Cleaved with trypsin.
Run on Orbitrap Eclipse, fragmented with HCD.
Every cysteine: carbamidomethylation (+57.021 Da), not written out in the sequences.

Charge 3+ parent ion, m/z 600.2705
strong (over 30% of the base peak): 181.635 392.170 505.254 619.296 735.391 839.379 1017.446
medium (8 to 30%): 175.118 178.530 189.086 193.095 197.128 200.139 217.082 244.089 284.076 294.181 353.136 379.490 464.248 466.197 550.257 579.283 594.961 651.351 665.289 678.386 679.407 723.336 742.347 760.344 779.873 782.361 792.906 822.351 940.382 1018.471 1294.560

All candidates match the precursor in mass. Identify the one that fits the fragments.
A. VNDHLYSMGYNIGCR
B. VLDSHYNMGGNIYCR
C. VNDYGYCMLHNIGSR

Choose A, VNDHLYSMGYNIGCR.

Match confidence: near certain, 99%
What each peak is:
- y1+, 175.118
- y3+, 392.170
- b4+, 466.197
- y4+, 505.254
- b5+, 579.283
- y5+, 619.296
- b6+, 742.347
- y6+, 782.361
- y7-NH3+, 822.351
- y7+, 839.379
- b9+, 1017.446
- b11+, 1294.560